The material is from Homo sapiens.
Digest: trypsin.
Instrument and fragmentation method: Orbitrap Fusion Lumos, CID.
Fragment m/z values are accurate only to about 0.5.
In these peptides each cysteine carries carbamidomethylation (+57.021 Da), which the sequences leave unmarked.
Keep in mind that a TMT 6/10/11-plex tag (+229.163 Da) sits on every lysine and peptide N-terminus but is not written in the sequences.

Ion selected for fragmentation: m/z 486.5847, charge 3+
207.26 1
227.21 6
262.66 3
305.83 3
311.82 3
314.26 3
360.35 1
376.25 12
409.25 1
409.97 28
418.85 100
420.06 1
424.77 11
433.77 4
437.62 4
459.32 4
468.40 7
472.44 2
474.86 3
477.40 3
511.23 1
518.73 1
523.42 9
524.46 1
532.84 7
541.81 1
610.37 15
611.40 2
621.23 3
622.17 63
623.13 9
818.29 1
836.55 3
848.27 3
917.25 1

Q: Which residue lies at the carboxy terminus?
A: K (lysine).

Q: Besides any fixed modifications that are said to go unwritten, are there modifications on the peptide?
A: Yes, the peptide carries phosphorylation on S1.

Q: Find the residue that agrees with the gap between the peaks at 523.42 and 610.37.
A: Measured gap 86.95 versus residue mass 87.03: a match to serine (S).

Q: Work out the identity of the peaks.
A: y1 +K 376.25 | y2 +F 523.42 | y3 +S 610.37 | y3 2+ 305.83 | y5 +PE 836.55 | y5 2+ 418.85 | b3 +S[Phospho]PQ 622.17 | b5 +PE 848.27 | b5 2+ 424.77 | b6 2+ +S 468.40 | y5-H2O 2+ 409.97 | b4-H3PO4 621.23 | b6-H2O 2+ 459.32 | b7-H2O 2+ 532.84 | y3 isotope 611.40 | b3 isotope 623.13

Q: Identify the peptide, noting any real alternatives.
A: S[Phospho]PQPESFK (confidence 0.99)

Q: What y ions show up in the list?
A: y1, y2, y3 and y5.

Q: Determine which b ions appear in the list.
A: b3, b5 and b6.

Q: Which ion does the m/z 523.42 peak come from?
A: m/z 523.42 = y2; the last 2 residues (FK), charge 1+.

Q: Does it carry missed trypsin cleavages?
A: None were missed.